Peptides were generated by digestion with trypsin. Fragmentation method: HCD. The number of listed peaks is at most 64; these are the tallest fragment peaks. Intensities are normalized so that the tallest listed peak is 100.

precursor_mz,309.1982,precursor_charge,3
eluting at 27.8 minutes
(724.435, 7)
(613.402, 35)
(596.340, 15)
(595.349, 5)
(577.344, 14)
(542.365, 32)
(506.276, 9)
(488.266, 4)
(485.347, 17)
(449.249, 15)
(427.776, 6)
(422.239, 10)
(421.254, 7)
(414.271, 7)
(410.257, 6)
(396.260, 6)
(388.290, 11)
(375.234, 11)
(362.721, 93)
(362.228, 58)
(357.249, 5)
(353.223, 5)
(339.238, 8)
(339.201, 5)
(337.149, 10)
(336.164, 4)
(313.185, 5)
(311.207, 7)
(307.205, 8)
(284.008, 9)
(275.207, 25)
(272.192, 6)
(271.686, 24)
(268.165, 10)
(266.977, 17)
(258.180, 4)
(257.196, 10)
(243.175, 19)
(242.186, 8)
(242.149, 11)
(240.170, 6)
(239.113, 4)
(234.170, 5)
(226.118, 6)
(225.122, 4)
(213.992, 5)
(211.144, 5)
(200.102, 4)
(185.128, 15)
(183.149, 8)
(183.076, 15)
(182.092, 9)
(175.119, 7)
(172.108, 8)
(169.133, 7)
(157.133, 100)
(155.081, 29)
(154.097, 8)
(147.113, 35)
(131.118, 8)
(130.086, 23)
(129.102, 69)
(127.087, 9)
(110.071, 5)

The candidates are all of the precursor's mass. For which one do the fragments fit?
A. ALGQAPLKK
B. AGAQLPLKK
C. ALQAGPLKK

ALQAGPLKK, listed as C. A count of matched b and y ions gives 8 for A, 7 for B and 12 for C.

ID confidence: 99%
Assignments: 147.113 [y1 +K]; 275.207 [y2 +K]; 388.290 [y3 +L]; 485.347 [y4 +P]; 243.175 [y4++]; 542.365 [y5 +G]; 271.686 [y5++]; 613.402 [y6 +A]; 307.205 [y6++]; 427.776 [y8++ +LQ]; 185.128 [b2 +AL]; 313.185 [b3 +Q]; 129.102 [y1-H2O]; 130.086 [y1-NH3]; 257.196 [y2-H2O]; 258.180 [y2-NH3]; 724.435 [y7-NH3]; 362.721 [y7-NH3++]; 157.133 [a2]; 127.087 [GP-CO internal]; 155.081 [GP internal]; 172.108 [QA-CO internal]; 183.149 [PL-CO internal]; 200.102 [QA internal]; 211.144 [PL internal]; 226.118 [AGP internal]; 242.149 [LQ internal]; 242.186 [LK internal]; 268.165 [GPL internal]; 339.201 [AGPL internal]; 339.238 [PLK internal]; 396.260 [GPLK internal]